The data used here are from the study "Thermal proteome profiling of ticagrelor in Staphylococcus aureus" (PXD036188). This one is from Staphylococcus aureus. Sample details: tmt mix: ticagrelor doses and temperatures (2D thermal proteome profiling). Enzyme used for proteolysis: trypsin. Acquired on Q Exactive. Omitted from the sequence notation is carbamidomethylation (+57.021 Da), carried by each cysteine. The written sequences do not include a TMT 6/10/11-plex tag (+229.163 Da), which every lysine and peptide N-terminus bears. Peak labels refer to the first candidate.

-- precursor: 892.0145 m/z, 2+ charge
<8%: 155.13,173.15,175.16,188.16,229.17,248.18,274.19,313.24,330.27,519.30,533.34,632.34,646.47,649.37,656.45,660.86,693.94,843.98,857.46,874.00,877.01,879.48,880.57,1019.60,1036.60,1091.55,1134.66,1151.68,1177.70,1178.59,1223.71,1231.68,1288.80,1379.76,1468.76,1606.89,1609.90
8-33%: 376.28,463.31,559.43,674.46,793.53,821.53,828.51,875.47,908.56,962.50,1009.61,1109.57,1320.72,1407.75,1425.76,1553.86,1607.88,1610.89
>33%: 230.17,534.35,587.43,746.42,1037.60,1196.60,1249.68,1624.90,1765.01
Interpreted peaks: whole tag (230.17), y1 (376.28), y2 (463.31), b5²⁺ (519.30), y3 (534.35), a1 (559.43), b1 (587.43), y4-NH3 (632.34), a2 (646.47), y4 (649.37), b2-H2O (656.45), b8²⁺ (660.86), b2 (674.46), y5 (746.42), a3 (793.53), b3 (821.53), y6-H2O (857.46), y6 (875.47), a4 (880.57), b4 (908.56), y7 (962.50), a5 (1009.61), b5-H2O (1019.60), b5 (1037.60), y8-H2O (1091.55), y8 (1109.57), b6 (1134.66), y9-H2O (1178.59), y9 (1196.60), b7-H2O (1231.68), b7 (1249.68), b8 (1320.72), a9 (1379.76), b9 (1407.75)
Hits: {"KSFSEPDASK": 0.99}
Modifications: only the fixed ones; Precursor mass error: +0.7 ppm; Matched intensity: 76%; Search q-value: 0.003; Order not shown by the fragments: none